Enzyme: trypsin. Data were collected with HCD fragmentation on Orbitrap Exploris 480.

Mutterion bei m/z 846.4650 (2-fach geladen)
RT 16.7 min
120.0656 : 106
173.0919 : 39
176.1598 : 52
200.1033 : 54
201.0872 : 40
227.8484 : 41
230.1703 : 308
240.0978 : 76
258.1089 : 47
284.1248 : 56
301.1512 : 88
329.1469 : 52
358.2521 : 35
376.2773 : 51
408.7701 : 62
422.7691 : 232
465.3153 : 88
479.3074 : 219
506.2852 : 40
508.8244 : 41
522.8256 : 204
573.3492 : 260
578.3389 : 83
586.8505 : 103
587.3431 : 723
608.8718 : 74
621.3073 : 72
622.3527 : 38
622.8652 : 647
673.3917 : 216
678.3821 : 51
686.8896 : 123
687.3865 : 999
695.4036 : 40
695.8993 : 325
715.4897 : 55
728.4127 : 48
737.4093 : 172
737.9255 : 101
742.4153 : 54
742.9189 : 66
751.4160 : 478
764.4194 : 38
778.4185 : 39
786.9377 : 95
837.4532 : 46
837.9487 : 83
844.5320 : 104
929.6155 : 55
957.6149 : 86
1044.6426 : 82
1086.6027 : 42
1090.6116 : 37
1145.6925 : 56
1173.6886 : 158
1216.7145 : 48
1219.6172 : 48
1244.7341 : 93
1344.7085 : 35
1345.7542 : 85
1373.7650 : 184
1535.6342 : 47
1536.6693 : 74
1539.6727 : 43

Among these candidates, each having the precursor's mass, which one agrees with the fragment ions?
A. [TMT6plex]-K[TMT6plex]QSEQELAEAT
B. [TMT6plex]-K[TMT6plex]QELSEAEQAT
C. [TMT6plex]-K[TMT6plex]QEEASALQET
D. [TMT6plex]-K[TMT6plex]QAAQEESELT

[TMT6plex]-K[TMT6plex]QELSEAEQAT, listed as B. Matched b and y fragment ions: 5 for A, 14 for B, 4 for C and 4 for D.

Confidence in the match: secure, 99%
Matched peaks: 120.0656 [y1]; 715.4897 [b2]; 844.5320 [b3]; 957.6149 [b4]; 1044.6426 [b5]; 522.8256 [b5^2]; 1173.6886 [b6]; 587.3431 [b6^2]; 1244.7341 [b7]; 622.8652 [b7^2]; 1373.7650 [b8]; 687.3865 [b8^2]; 751.4160 [b9^2]; 786.9377 [b10^2]; 173.0919 [y2-18]; 301.1512 [y3-18]; 578.3389 [b6-18^2]; 678.3821 [b8-18^2]; 742.4153 [b9-18^2]; 778.4185 [b10-17^2]; 929.6155 [a4]; 1145.6925 [a6]; 837.4532 [precursor-18^2]; 837.9487 [precursor-17^2]; 200.1033 [int(QA)]; 201.0872 [int(EA)]; 240.0978 [int(QE-18)]; 258.1089 [int(QE)]; 329.1469 [int(AEQ)]; 230.1703 [tag ion]; 742.9189 [b9-18^2+i]